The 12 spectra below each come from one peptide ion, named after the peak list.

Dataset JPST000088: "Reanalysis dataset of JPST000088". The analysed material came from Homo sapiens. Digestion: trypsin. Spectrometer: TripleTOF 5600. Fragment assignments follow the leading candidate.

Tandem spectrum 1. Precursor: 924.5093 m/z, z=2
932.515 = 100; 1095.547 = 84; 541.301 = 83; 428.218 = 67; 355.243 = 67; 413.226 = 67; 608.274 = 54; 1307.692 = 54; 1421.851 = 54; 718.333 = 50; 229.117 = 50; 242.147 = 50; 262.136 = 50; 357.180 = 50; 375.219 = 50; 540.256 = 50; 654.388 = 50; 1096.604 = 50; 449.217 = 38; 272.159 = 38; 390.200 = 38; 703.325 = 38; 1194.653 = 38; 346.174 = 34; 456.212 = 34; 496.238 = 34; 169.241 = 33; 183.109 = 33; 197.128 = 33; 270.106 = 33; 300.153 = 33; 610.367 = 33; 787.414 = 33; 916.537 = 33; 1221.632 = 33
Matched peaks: 1095.55 y9, 541.30 b5, 428.22 b4, 1307.69 y11, 262.14 y2, 375.22 y3, 654.39 b6, 272.16 a3, 300.15 b3
Proposed sequence: ADIQLLVYTIDDLIDK
Certainty: fairly high, 90%
Formula: C84H138N18O28; Calculated mass: 1846.9928 Da; Bonds covered: 7 of 15; Source protein: Palmitoyl-protein thioesterase ABHD10, mitochondrial (ABHD10, Q9NUJ1)

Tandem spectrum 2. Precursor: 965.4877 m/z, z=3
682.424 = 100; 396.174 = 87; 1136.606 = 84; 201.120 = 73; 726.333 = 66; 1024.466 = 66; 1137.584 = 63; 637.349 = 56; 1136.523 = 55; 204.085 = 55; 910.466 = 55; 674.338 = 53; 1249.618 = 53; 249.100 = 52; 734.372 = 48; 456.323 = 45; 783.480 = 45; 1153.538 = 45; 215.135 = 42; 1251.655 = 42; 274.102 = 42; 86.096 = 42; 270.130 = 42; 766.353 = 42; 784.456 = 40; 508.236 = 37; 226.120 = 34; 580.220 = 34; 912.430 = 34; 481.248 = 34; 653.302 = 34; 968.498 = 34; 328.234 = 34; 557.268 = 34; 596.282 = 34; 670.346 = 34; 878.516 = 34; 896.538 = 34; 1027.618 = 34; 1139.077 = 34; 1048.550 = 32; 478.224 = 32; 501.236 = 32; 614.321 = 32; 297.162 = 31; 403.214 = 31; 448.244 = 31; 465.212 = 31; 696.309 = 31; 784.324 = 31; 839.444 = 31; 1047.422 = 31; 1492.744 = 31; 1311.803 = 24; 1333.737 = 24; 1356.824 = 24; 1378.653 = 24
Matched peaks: 682.42 y6, 396.17 b3, 1136.52 b9, 1249.62 b10, 249.10 b2, 456.32 y4, 86.10 imm. L/I, 766.35 b6, 896.54 y8, 1378.65 b11
Proposed sequence: (-17.03)-QHFIQEEQILEIDC(+57.02)TMLTPEPVLK
Certainty: fairly high, 90%
Formula: C129H204N30O41S2; Calculated mass: 2893.4242 Da; Bonds covered: 9 of 23; Source protein: Glycine--tRNA ligase (GARS1, P41250)

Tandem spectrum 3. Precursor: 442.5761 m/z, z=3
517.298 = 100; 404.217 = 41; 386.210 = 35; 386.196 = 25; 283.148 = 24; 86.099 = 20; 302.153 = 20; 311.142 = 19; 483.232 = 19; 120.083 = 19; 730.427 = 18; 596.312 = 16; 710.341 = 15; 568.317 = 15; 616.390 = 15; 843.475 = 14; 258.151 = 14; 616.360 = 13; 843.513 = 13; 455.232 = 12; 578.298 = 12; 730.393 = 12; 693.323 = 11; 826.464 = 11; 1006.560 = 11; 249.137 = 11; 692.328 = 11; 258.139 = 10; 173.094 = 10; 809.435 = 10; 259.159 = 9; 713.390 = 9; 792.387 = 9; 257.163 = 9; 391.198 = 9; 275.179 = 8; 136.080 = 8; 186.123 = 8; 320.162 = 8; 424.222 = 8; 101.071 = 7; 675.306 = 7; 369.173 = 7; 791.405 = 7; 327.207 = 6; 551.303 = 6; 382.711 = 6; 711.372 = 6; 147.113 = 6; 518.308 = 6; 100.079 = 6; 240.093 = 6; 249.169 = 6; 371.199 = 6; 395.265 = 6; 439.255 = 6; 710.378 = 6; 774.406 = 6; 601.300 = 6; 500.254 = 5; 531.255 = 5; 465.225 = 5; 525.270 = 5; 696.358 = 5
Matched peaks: 517.30 y4, 404.22 y3, 386.21 y3-H2O, 302.15 b3-H2O, 311.14 internal FY, 483.23 b4, 120.08 imm. F, 596.31 b5, 710.34 b6, 568.32 y9-H2O++, 616.36 y5, 455.23 a4, 578.30 b5-H2O, 693.32 b6-NH3, 826.46 y7-NH3, 1006.56 y8, 692.33 b6-H2O, 173.09 b2, 809.44 b7, 713.39 y6-NH3, 792.39 b7-NH3, 257.16 y2-H2O, 391.20 internal YLN, 320.16 b3, 424.22 internal FYL, 101.07 imm. Q, 791.41 b7-H2O, 327.21 internal LNV, 147.11 y1, 525.27 internal TFYL
Proposed sequence: ATFYLNVLEQK
Certainty: high, 99%
Formula: C62H96N14O18; Calculated mass: 1324.7027 Da; Bonds covered: 8 of 10; Source protein: Coatomer subunit gamma-1 (COPG1, Q9Y678)

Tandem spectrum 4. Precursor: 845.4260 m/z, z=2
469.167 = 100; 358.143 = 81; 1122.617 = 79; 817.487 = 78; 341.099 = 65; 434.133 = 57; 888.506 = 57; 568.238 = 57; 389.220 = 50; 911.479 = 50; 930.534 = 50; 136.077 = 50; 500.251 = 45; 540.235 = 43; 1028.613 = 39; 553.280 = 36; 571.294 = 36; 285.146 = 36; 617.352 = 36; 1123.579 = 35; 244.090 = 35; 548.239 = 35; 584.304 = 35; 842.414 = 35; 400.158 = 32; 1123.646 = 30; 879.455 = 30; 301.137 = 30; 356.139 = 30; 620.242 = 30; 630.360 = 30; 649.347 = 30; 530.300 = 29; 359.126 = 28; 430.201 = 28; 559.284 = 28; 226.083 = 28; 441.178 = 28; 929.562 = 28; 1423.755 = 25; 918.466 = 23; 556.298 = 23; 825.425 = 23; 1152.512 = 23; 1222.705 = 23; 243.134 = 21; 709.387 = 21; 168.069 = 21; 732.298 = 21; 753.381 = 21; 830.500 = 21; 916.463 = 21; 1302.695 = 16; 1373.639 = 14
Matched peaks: 469.17 b4, 1122.62 y10, 888.51 y8, 568.24 b5, 617.35 y5, 226.08 b2, 441.18 a4
Proposed sequence: (-17.03)-QNDQVSFASLVEELK
Certainty: fairly high, 90%
Formula: C74H116N18O27; Calculated mass: 1688.8257 Da; Bonds covered: 5 of 14; Source protein: Kinectin (KTN1, Q86UP2)

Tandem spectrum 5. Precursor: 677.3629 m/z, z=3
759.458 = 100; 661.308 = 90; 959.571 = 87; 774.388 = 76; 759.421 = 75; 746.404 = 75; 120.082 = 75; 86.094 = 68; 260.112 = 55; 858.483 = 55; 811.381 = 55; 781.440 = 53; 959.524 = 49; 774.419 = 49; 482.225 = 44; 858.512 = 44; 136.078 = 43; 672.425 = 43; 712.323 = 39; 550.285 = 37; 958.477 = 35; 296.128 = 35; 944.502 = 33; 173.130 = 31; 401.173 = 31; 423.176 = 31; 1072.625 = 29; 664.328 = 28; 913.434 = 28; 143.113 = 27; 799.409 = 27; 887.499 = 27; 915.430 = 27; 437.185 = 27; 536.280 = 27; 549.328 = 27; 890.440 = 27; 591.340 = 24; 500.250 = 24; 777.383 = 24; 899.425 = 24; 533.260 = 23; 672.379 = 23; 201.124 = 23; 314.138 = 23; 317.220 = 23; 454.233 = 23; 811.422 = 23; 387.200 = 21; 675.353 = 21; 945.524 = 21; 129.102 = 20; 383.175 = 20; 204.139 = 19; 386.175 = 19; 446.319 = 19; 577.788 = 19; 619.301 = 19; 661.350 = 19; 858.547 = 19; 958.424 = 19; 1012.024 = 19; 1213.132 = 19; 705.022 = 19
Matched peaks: 759.42 y7, 120.08 imm. F, 86.09 imm. L/I, 858.48 y8, 811.38 b7, 959.52 y9, 136.08 imm. Y, 423.18 b3, 1072.63 y10, 437.19 internal C(+57.02)YI, 672.38 y6, 129.10 y1-H2O
Proposed sequence: VC(+57.02)YIAGFFLTVSPESVLK
Certainty: fairly high, 90%
Formula: C96H148N20O26S; Calculated mass: 2029.0594 Da; Bonds covered: 7 of 17; Source protein: Adenosine kinase (ADK, P55263)

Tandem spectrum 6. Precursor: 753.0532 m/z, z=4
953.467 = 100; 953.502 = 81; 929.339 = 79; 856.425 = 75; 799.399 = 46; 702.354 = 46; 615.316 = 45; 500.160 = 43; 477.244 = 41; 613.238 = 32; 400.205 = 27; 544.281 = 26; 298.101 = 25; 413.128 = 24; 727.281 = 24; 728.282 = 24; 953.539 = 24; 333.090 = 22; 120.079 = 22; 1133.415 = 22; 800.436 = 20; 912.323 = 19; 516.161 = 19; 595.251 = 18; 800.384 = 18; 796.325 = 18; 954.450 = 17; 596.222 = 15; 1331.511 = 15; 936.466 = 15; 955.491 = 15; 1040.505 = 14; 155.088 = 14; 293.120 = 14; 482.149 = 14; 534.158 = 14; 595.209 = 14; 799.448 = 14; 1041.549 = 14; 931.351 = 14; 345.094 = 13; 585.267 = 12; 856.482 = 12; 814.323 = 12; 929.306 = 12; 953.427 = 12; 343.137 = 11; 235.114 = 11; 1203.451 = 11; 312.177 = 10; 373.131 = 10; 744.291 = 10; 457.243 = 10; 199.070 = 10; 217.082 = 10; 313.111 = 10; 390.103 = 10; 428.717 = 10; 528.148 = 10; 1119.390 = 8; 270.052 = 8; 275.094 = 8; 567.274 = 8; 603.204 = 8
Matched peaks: 953.47 y10, 929.34 b8, 856.43 y9, 799.40 y8, 702.35 y7, 615.32 y6, 500.16 b4, 477.24 y10++, 613.24 b5, 400.21 y8++, 544.28 y5, 298.10 b2, 413.13 b3, 727.28 b6, 120.08 imm. F, 1133.42 b10, 912.32 b8-NH3, 1331.51 b12-H2O, 936.47 y10-NH3, 1040.51 y11, 482.15 b4-H2O, 814.32 b7, 1203.45 b11-NH3, 457.24 y4, 199.07 internal SE-H2O, 217.08 internal SE, 428.72 y9++
Proposed sequence: HC(+57.02)DSINSDFGSESGGC(+57.02)GDSSPGPSASQGPR
Certainty: high, 99%
Formula: C117H177N39O51S2; Calculated mass: 3008.1897 Da; Bonds covered: 16 of 29; Source protein: Serine/threonine-protein kinase Nek9 (NEK9, Q8TD19)

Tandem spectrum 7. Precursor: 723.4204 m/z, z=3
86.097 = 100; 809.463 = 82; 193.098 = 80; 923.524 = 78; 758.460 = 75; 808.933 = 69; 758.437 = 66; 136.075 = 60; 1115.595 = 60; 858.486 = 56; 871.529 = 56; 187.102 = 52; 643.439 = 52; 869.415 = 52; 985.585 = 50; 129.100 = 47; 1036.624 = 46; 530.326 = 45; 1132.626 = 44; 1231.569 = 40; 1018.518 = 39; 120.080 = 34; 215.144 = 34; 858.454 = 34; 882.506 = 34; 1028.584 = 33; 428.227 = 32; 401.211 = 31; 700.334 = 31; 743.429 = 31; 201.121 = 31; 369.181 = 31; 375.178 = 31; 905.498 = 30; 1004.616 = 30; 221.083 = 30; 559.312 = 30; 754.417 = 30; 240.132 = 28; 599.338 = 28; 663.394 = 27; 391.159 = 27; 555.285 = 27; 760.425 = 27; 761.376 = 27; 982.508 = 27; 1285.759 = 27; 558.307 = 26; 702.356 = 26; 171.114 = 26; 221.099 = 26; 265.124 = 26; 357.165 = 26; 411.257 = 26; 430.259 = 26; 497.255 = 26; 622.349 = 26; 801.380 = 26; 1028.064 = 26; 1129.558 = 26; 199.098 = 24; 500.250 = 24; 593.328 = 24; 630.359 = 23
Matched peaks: 86.10 imm. L/I, 923.52 b9, 758.44 y6, 1115.60 y9-NH3, 871.53 y7, 985.59 y8, 1036.62 b10, 530.33 y4, 1132.63 y9, 120.08 imm. F, 905.50 b9-H2O, 754.42 b14-H2O++, 558.31 y9-NH3++, 622.35 b6
Proposed sequence: GKIPPESTLIFNIDLLEIR
Certainty: fairly high, 90%
Formula: C100H166N24O29; Calculated mass: 2167.2253 Da; Bonds covered: 7 of 18; Source protein: Peptidyl-prolyl cis-trans isomerase FKBP14 (FKBP14, Q9NWM8)

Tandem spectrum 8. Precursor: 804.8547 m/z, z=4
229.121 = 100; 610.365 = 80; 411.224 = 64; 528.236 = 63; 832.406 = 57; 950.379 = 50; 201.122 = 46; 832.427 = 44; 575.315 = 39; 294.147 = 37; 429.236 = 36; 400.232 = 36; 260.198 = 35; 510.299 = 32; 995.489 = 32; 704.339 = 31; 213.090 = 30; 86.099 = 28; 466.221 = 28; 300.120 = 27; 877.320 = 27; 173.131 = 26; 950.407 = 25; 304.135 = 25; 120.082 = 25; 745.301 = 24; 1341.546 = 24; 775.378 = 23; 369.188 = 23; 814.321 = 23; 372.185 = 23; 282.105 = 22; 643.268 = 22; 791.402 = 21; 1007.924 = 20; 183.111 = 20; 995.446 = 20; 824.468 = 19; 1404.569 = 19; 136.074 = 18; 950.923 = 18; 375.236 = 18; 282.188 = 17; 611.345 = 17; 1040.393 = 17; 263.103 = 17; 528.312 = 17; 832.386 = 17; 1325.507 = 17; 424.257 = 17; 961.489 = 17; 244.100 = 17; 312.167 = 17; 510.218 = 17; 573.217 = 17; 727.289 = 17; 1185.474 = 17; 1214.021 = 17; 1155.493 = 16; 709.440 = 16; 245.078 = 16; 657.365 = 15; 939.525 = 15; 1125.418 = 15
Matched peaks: 229.12 b2, 411.22 b4-H2O, 528.24 internal PDSLD, 832.41 y8, 201.12 a2, 429.24 b4, 260.20 y2, 510.30 b5-H2O, 704.34 y6, 86.10 imm. L/I, 300.12 internal PDS, 950.41 y16++, 120.08 imm. F, 745.30 internal PDRC(+57.02)ES, 775.38 y7, 369.19 internal PDR, 1007.92 y17++, 136.07 imm. Y, 528.31 b5, 1214.02 y21++, 1155.49 y10, 657.37 b6-H2O
Proposed sequence: VEVTVFDPDSLDPDRC(+57.02)ESC(+57.02)YGAEAEDIK
Certainty: fairly high, 90%
Formula: C135H206N34O53S2; Calculated mass: 3215.3911 Da; Bonds covered: 11 of 27; Source protein: Endoplasmic reticulum-Golgi intermediate compartment protein 3 (ERGIC3, Q9Y282)

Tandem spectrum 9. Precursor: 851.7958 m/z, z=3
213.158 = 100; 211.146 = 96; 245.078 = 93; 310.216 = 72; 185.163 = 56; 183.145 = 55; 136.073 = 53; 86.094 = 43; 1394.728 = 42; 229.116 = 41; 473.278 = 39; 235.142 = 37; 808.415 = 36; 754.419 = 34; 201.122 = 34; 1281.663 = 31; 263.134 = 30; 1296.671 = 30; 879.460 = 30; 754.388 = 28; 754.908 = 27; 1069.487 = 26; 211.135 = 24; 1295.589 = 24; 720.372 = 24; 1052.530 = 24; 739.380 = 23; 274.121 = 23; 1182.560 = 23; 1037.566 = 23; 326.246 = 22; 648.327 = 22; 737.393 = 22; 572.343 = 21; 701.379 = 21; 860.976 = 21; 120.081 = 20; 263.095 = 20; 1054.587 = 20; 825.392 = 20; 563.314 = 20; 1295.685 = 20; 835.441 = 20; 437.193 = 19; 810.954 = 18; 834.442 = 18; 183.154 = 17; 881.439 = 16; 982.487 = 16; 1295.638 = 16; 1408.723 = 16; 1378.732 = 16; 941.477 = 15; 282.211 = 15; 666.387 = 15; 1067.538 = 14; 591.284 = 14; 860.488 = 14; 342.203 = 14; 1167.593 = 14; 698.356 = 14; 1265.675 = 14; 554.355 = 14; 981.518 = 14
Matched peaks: 211.15 b2, 86.09 imm. L/I, 648.33 b12++, 737.39 y13++, 572.34 y10++, 1295.69 b12, 183.15 a2, 860.49 y7, 1167.59 b11
Proposed sequence: LPGLNKNQSQSQDALVLEDVEKK
Certainty: fairly high, 90%
Formula: C109H185N31O39; Calculated mass: 2552.3446 Da; Bonds covered: 6 of 22; Source protein: ATP-binding cassette sub-family C member 2 (ABCC2, Q92887)

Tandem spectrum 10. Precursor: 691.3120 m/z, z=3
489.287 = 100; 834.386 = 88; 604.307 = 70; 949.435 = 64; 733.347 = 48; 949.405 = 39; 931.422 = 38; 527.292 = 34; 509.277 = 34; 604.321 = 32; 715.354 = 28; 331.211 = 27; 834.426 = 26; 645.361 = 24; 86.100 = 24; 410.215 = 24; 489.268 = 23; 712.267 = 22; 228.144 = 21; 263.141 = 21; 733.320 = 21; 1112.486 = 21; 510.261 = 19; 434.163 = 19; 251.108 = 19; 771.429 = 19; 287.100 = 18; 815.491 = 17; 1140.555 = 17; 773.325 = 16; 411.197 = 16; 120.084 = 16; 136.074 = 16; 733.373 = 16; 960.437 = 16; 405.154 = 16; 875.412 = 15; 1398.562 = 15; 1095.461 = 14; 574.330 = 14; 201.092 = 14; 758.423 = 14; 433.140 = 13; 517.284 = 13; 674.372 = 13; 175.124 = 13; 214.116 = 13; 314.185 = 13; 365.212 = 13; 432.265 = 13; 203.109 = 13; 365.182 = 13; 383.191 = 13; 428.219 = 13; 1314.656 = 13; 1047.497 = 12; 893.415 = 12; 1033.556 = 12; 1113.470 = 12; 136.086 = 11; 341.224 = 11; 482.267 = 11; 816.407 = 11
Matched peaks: 489.29 y5, 834.39 y8, 604.31 y6, 949.44 y9, 733.35 y7, 931.42 y9-H2O, 527.29 b5, 509.28 b5-H2O, 331.21 y3, 1112.49 y10, 510.26 b5-NH3, 287.10 internal GND, 773.33 y14++, 136.07 imm. Y, 960.44 b9, 1398.56 y13, 1095.46 y10-NH3, 314.19 y3-NH3, 428.22 b4
Proposed sequence: EALNVFGNDYDTEDGTGVR
Certainty: high, 99%
Formula: C87H130N24O35; Calculated mass: 2070.9130 Da; Bonds covered: 10 of 18; Source protein: UDP-glucose 4-epimerase (GALE, Q14376)

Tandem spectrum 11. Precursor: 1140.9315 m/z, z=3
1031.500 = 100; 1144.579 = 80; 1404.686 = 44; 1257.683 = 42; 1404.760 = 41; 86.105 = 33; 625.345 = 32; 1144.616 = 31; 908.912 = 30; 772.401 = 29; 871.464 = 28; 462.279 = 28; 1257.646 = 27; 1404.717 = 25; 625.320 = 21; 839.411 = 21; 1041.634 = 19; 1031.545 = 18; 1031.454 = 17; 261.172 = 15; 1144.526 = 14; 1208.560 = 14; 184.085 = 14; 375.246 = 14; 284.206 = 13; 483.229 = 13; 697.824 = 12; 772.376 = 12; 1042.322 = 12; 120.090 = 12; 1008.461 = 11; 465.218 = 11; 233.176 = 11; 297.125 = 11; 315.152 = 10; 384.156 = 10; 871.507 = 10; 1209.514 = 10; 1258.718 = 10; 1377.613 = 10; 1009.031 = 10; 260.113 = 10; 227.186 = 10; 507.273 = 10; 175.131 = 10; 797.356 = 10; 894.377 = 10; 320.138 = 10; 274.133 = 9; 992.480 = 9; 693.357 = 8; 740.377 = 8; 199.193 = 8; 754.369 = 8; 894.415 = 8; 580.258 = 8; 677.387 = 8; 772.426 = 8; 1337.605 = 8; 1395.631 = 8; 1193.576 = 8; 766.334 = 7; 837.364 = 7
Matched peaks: 1031.50 y8, 1144.58 y9, 1257.68 y10, 772.40 y6, 871.46 y7, 1404.72 y11, 625.32 y5, 839.41 b15++, 483.23 b5-H2O, 697.82 b12++, 297.13 b3-H2O, 384.16 b4-H2O, 1377.61 b12-NH3, 1009.03 b18++, 797.36 b7-H2O, 754.37 b13++, 1337.61 b11
Proposed sequence: EGQSVQWWHAQGIIGLILFLLC(+57.02)VFYSSIR
Certainty: fairly high, 90%
Formula: C162H242N40O40S; Calculated mass: 3419.7853 Da; Bonds covered: 11 of 28; Source protein: Serine incorporator 1 (SERINC1, Q9NRX5)

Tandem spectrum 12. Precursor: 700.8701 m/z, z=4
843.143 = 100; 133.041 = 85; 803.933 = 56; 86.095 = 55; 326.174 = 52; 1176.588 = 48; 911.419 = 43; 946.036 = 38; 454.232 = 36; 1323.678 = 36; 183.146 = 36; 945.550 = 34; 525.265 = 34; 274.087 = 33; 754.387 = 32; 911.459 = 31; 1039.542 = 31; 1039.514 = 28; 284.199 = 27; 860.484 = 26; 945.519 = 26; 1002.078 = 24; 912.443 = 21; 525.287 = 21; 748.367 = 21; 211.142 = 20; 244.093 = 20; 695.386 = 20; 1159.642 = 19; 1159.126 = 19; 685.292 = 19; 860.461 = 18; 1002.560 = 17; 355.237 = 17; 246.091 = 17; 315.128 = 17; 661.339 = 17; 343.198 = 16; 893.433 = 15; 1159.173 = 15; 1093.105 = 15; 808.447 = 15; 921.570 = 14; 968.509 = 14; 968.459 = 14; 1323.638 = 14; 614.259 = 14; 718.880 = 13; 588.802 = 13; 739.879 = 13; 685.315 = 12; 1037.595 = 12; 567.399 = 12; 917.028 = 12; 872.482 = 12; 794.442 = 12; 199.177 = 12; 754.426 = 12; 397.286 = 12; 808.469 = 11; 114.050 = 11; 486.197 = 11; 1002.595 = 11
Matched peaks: 843.14 y23+++, 803.93 y14++, 86.10 imm. L/I, 326.17 internal PLD, 1176.59 y10, 911.42 b8, 454.23 internal PLDQ, 274.09 b2, 754.39 y13++, 1039.51 y9, 284.20 internal IGL, 945.52 b17++, 1002.08 y18++, 748.37 y7, 244.09 internal DQ, 1159.13 y21++, 860.46 y15++, 355.24 internal AIGL, 246.09 a2, 661.34 y6, 893.43 b8-H2O, 1093.11 y20-NH3++, 968.46 b9, 1323.64 y11, 718.88 y12++, 588.80 y10++, 1037.60 y19++, 917.03 y16++, 872.48 b16-H2O++, 397.29 internal IGLL
Proposed sequence: (+42.01)-AC(+57.02)PLDQAIGLLVAIFHKYSGREGDK
Certainty: high, 99%
Formula: C125H198N34O37S; Calculated mass: 2799.4378 Da; Bonds covered: 16 of 24; Source protein: Protein S100-A6 (S100A6, P06703)